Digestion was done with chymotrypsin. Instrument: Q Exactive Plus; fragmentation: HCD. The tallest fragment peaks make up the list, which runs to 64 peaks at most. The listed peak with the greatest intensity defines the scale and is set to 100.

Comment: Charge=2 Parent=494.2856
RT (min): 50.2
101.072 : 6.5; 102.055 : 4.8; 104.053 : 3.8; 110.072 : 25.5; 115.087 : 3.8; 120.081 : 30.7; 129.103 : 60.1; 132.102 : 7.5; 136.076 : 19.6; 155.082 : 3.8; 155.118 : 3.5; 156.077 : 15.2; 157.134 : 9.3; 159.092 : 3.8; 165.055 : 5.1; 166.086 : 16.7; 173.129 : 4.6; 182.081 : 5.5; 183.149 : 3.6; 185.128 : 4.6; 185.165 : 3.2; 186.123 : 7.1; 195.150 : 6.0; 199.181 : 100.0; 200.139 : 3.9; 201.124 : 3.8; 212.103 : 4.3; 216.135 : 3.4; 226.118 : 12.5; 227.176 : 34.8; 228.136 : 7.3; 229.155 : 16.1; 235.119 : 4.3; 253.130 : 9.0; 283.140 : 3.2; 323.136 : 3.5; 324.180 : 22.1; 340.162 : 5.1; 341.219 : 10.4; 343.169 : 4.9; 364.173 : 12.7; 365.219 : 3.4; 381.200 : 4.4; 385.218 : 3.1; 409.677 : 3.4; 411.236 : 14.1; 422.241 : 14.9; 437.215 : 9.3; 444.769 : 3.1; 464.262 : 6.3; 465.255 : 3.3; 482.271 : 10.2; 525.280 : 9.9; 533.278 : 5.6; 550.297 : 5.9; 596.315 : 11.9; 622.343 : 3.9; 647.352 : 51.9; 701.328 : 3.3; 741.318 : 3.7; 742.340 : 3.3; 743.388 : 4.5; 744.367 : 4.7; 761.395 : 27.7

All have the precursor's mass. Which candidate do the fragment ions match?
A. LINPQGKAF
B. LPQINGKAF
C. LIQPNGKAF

Choice A, LINPQGKAF.

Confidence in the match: 99%
Peak identities: Q immonium 101.072 | F immonium 120.081 | y1+ 166.086 | internal GK 186.123 | a2+ 199.181 | internal KA 200.139 | internal NP 212.103 | internal PQ 226.118 | b2+ 227.176 | internal IN 228.136 | internal PQG 283.140 | y6++ 324.180 | internal NPQ 340.162 | b3+ 341.219 | y3+ 365.219 | y7++ 381.200 | internal QGKA 385.218 | internal PQGK 411.236 | y4+ 422.241 | internal PQGKA 482.271 | y5-NH3+ 533.278 | y5+ 550.297 | y6+ 647.352 | y7-NH3+ 744.367 | y7+ 761.395